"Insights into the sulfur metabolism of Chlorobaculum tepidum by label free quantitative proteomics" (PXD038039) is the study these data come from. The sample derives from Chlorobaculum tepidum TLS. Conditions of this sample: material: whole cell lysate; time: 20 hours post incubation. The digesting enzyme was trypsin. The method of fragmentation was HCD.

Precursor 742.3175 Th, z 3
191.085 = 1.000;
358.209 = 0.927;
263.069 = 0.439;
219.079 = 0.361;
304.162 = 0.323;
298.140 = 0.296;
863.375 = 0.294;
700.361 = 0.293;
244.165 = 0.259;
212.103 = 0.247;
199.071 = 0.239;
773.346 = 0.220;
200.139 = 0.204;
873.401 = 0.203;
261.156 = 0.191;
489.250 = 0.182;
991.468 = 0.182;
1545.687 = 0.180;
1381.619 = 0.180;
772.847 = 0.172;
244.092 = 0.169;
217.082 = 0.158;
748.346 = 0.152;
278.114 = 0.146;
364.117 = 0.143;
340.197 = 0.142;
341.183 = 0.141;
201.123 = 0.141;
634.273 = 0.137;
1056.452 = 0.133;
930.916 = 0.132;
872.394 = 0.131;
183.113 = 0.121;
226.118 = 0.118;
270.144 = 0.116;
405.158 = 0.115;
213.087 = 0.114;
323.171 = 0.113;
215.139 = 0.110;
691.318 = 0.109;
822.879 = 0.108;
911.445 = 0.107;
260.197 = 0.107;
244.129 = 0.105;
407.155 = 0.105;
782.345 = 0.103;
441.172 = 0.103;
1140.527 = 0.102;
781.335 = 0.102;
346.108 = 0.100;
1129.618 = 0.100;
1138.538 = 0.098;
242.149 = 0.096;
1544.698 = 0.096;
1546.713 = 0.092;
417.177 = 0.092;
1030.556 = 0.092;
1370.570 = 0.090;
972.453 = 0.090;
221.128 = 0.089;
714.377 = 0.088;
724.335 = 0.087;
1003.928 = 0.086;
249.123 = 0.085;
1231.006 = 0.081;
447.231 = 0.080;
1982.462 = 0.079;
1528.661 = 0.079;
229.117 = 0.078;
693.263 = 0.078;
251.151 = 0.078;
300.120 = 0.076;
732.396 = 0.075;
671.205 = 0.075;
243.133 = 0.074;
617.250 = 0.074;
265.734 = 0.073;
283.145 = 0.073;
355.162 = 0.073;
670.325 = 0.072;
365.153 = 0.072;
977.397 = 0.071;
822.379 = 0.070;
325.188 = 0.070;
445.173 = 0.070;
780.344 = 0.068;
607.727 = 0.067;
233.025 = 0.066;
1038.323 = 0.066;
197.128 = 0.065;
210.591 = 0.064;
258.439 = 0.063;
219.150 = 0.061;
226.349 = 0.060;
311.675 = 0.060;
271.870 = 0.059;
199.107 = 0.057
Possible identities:
1. SMM(+15.99)DTVYNEFKDMQMPNK 99%
Formula: C93H145N23O32S4 | Mass error: -0.1 ppm | Backbone bonds with an ion: 11 of 17 | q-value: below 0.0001 | Protein match: Sulfite reductase, dissimilatory-type, beta subunit (dsrB-1, Q8KE39) | Residues: 149-166 | Precursor neutral mass: 2223.931 Da | Stretches of unproven order: S1-M2, M3-T5, N8-E9, M13-Q14, N17-K18
Interpreted peaks: a2 (191.085), b2 (219.079), y2-17 (244.129), y2 (261.156), y3-18 (340.197), y3-17 (341.183), internal-M(+15.99)DT-18 (346.108), y3 (358.209), internal-M(+15.99)DT (364.117), internal-YNE (407.155), y4 (489.250), y11^2 (691.318), y6 (748.346), y12^2 (772.847), y12^2 isotope (773.346), y13^2 (822.379), y13^2 isotope (822.879), y7 (863.375), y8 (991.468), y16^2 (1003.928), y9 (1138.538), y11 (1381.619), y12 (1544.698)